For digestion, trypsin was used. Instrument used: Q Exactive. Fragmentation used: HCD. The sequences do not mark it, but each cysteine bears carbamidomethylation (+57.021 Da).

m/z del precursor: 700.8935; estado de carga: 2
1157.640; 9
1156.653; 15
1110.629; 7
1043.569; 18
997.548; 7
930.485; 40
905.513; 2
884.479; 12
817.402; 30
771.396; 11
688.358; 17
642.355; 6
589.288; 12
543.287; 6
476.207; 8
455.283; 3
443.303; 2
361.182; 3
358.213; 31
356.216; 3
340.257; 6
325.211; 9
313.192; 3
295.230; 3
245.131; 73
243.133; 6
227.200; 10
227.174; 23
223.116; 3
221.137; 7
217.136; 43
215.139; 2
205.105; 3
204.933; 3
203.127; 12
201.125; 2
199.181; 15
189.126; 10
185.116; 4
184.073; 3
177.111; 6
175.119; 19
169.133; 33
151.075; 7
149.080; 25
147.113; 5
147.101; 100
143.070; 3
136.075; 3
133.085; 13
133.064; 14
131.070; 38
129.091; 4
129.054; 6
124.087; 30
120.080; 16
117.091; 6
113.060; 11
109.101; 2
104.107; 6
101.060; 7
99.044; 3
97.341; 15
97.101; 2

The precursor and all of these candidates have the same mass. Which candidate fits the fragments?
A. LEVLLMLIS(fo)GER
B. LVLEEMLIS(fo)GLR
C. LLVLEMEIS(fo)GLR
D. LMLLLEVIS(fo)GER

D
b and y ions with a match: 6 for A, 2 for B, 2 for C and 11 for D.

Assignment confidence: 0.90
Fragment annotation: 175.119 -> y1 +R, 361.182 -> y3 +GE, 476.207 -> y4 +S(fo), 589.288 -> y5 +I, 688.358 -> y6 +V, 817.402 -> y7 +E, 930.485 -> y8 +L, 1043.569 -> y9 +L, 1156.653 -> y10 +L, 245.131 -> b2 +LM, 358.213 -> b3 +L, 217.136 -> a2, 340.257 -> internal LLL, 356.216 -> internal LLE, 455.283 -> internal LLEV